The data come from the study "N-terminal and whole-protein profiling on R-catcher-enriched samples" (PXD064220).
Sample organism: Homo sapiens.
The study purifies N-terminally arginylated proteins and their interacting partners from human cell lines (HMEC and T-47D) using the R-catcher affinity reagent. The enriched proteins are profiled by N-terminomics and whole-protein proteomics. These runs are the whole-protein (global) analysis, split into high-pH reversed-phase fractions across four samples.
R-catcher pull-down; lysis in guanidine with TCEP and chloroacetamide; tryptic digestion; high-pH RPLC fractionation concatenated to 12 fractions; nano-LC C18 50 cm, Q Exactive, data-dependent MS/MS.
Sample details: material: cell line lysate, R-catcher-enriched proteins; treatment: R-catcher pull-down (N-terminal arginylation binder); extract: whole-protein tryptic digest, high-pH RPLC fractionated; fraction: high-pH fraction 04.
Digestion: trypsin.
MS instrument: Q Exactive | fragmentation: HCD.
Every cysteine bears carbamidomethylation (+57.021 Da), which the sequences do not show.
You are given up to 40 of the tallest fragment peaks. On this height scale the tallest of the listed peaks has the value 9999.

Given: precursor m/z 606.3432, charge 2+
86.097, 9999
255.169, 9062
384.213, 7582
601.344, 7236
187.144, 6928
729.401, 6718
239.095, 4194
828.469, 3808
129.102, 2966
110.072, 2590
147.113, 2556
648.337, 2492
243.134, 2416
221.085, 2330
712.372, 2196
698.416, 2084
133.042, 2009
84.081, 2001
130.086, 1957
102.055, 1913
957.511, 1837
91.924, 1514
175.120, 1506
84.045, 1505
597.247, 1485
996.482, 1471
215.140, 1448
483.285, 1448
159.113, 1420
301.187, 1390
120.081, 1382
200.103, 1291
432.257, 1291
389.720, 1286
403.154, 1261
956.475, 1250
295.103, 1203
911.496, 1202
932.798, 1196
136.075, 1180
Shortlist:
1) (fo)-LLEVQGSRPGK	0.85
2) something unlisted	0.15
Bonds covered: 6 of 10
Source protein: Serine/threonine-protein phosphatase PP1-alpha catalytic subunit (PPP1CA, P62136)
Position in protein: 16-26
Taxon: Homo sapiens
Order not fixed by the main ion series: L1-L2, G6-R8, P9-G10
Annotated peaks:
E-H2O immonium: 84.045
K-NH3 immonium: 84.081
L/I immonium: 86.097
E immonium: 102.055
y1-H2O: 129.102
y1-NH3: 130.086
y1: 147.113
LE-CO internal: 215.140
LE internal: 243.134
b2: 255.169
y3: 301.187
b3: 384.213
b4: 483.285
y6: 601.344
y7-NH3: 712.372
y7: 729.401
y8: 828.469
b8: 911.496
y9: 957.511